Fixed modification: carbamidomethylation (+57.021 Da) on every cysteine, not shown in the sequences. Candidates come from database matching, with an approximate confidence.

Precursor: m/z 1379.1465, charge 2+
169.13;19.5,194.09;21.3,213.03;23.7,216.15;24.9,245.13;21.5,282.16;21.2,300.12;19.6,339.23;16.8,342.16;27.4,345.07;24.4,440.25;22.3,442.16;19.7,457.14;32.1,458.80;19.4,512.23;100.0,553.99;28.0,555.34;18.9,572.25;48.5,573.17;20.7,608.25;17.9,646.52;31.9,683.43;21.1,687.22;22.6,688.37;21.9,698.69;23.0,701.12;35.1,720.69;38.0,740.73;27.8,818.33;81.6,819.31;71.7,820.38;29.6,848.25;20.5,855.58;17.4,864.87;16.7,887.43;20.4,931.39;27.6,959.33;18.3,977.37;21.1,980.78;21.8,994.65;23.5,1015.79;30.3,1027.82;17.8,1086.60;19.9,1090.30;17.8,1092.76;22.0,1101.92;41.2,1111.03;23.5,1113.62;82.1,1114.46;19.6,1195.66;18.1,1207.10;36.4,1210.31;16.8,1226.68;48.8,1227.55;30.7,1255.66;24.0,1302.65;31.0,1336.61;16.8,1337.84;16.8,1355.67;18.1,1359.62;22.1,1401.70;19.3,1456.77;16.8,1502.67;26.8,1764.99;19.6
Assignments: 512.23: y4; 887.43: y7; 1113.62: y9; 1226.68: y10; 1355.67: y11; 1502.67: y12; 1101.92: y18++; 1207.10: y20++; 216.15: b2; 345.07: b3; 442.16: b4; 555.34: b5; 1255.66: b11; 1114.46: y9 13C; 1227.55: y10 13C
Potential peptides:
  SQEPLPDDDEEFELPEFVEPFLK[+8.0142] (99%)
Modified residues: a heavy SILAC label on K23 | Molecular formula: C120[13C]6H181N23[15N]2O44 | Calculated mass: 2756.2836 Da | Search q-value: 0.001 | Protein's organism: Homo sapiens | Neutral mass: 2756.278 Da | Order taken from the database: S1-Q2, P6-E11, P15-E16, F17-E19, P20-K23

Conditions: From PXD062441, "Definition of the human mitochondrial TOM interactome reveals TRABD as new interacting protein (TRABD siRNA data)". Biological source: Homo sapiens. The peptides result from digestion with trypsin. Data were collected with HCD fragmentation on Orbitrap Ascend. MS2 resolution: low (0.5 m/z tolerance).